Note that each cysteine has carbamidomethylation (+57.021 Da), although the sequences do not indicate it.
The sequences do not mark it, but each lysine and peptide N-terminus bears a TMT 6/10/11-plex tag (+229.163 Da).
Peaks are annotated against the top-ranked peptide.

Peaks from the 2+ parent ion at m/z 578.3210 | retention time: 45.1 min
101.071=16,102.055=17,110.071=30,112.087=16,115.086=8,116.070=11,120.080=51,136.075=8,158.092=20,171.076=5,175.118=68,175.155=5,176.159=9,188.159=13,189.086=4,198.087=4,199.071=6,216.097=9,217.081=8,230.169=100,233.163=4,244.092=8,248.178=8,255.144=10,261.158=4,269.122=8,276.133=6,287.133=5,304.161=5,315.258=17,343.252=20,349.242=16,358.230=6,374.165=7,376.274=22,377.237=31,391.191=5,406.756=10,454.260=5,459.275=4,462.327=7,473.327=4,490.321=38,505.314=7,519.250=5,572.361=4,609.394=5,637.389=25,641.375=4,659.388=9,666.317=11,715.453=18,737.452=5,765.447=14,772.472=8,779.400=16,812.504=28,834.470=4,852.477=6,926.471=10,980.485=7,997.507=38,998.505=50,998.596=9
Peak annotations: 101.07 imm(Q) | 102.06 imm(E) | 112.09 imm(R-NH3) | 120.08 imm(F) | 158.09 y1-NH3+ | 175.12 y1+ | 230.17 intact tag | 287.13 y2-NH3+ | 304.16 y2+ | 349.24 a1+ | 374.17 y3-NH3+ | 377.24 b1+ | 391.19 y3+ | 462.33 a2+ | 490.32 b2+ | 519.25 y4+ | 609.39 a3+ | 637.39 b3+ | 666.32 y5+ | 737.45 a4+ | 765.45 b4+ | 779.40 y6+ | 834.47 b5-H2O+ | 852.48 b5+
Likeliest peptide: FIFQSER
Reliability: 99%
Alternative assignments: none
Mods: only the fixed ones
Theoretical neutral mass: 1154.6287 Da
Precursor mass error: -1.1 ppm
Organism: Homo sapiens
Observed mass: 1154.627 Da
Residues the ladder does not order: none

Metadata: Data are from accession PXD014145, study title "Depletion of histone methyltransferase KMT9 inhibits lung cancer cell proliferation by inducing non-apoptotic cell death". Sampled organism(s): Homo sapiens. Sample conditions: strain: A549; material: cells; time: 3 days after transfection; medium: DMEM with 10% fetal calf serum; mixed conditions: siControl and siKMT9alpha knock-down, 4 replicates each. Enzymatic digestion was performed using trypsin. Fragmentation was carried out by HCD, with Q Exactive as the instrument.